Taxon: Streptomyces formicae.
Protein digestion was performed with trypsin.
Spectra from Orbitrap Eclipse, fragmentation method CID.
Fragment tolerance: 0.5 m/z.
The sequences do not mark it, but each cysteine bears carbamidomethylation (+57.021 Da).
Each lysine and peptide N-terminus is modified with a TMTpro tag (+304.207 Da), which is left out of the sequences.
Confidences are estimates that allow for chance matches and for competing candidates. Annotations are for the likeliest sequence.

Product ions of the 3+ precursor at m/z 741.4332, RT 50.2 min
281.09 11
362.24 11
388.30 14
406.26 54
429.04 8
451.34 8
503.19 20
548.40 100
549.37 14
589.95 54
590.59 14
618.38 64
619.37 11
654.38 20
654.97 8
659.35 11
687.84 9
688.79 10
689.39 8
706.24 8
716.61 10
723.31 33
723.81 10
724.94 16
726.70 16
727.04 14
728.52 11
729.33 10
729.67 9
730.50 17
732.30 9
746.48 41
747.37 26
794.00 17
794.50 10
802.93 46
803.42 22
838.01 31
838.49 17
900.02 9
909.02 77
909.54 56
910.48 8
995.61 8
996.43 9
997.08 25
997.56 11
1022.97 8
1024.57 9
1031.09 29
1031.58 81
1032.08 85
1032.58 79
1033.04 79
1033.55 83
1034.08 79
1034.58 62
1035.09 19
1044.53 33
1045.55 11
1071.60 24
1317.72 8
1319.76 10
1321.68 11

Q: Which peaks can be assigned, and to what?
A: 451.34 y1, 548.40 y2, 746.48 y4, 589.95 y5(2+), 654.38 y6(2+), 802.93 y9(2+), 909.02 y11(2+), 406.26 b1, 503.19 b2, 618.38 b3, 1044.53 b7, 838.01 b10(2+), 728.52 y4-H2O, 794.00 y9-H2O(2+), 900.02 y11-H2O(2+), 549.37 y2+i, 619.37 b3+i, 1045.55 b7+i

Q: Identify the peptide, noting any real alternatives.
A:
1. TPDEPAEKPTPK: 0.99

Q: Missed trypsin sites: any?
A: Missed cleavages: none.